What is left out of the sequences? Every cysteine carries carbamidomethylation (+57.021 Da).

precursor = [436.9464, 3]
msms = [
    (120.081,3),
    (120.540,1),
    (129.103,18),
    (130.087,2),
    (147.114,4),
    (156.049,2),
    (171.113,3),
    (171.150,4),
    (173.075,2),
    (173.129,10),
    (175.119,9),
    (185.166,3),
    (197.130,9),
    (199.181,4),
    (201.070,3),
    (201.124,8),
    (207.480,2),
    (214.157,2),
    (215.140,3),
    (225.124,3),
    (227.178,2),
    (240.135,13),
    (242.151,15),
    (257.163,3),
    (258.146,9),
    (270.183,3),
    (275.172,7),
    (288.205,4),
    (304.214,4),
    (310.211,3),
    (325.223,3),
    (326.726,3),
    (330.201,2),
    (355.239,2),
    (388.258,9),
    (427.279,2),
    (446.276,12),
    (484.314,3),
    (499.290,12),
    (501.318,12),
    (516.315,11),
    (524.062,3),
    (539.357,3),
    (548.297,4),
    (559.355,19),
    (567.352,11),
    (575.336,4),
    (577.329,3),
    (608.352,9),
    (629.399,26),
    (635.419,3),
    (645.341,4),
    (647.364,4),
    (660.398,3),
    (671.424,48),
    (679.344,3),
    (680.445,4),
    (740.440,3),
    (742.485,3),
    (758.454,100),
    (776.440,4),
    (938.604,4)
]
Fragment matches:
| m/z | ion |
|---|---|
| 147.114 | y1 |
| 275.172 | y2 |
| 388.258 | y3 |
| 516.315 | y4 |
| 629.399 | y5 |
| 742.485 | y6 |
| 938.604 | y8 |
| 567.352 | b5 |
| 129.103 | y1-H2O |
| 130.087 | y1-NH3 |
| 257.163 | y2-H2O |
| 258.146 | y2-NH3 |
| 499.290 | y4-NH3 |
| 225.124 | b2-H2O |
| 215.140 | a2 |
| 539.357 | a5 |
| 310.211 | internal PVI |
| 325.223 | internal KPV |
Putative peptide: LEKPVILQIQK (confident, 99%)
PTMs: none
Elemental formula: C61H109N15O16
Theoretical neutral mass: 1307.8177 Da
Mass error: -0.2 ppm
Explained intensity: 27%
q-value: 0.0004

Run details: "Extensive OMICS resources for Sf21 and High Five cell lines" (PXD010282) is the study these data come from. The study's record names Spodoptera frugiperda and Trichoplusia ni. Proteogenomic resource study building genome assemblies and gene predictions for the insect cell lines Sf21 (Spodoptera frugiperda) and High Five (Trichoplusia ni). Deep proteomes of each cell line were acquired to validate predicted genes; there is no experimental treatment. Recorded for this sample: strain: High Five; material: cells; extract: tryptic peptides, high pH reversed-phase prefractionated; method: MaxQuant Andromeda peak list, HCD FTMS. Cleavage enzyme: trypsin. Where isotope peaks gave a fragment's charge, it was converted to its singly charged m/z.